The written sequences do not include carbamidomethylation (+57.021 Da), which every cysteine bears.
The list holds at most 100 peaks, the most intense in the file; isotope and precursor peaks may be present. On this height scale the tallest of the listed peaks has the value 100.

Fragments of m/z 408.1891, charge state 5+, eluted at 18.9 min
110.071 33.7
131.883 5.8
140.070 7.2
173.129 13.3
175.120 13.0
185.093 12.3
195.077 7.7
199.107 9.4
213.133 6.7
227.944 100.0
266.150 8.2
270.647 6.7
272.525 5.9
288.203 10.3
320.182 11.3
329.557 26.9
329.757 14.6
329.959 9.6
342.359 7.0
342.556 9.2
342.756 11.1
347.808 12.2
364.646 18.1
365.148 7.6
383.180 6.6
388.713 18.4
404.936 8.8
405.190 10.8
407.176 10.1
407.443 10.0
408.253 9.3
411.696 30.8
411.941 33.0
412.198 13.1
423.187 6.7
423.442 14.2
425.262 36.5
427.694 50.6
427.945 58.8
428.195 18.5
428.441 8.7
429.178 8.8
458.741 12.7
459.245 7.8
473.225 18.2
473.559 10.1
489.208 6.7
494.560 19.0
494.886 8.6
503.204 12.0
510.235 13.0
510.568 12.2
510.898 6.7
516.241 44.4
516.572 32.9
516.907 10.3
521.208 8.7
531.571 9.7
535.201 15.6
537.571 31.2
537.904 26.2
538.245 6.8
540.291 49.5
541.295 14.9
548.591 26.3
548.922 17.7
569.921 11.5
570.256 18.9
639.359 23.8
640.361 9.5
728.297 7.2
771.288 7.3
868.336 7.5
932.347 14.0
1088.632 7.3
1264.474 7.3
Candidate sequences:
- ETVPEDRDN(+0.98)GM(+15.99)HVDHLR (moderate, 80%)
Peak assignments: [(175.120, "y1"), (288.203, "y2"), (425.262, "y3"), (213.133, "y3 2+"), (540.291, "y4"), (270.647, "y4 2+"), (639.359, "y5"), (320.182, "y5 2+"), (388.713, "y6 2+"), (494.560, "y12 3+"), (537.571, "y13 3+"), (569.921, "y14 3+"), (342.359, "y14 5+"), (405.190, "b7-H2O 2+"), (110.071, "immonium H"), (537.904, "y13 3+ isotope"), (541.295, "y4 isotope"), (570.256, "y14 3+ isotope"), (640.361, "y5 isotope")]

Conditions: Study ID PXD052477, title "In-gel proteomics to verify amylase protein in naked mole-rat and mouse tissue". Species in the dataset: Mus musculus and Heterocephalus glaber. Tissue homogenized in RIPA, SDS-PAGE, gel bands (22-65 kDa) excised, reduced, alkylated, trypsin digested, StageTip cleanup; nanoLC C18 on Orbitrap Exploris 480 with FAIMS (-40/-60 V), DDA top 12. Recorded for this sample: extract: in-gel tryptic digest. Digestion protease: trypsin. The spectra come from Orbitrap Exploris 480, and fragmentation was by HCD.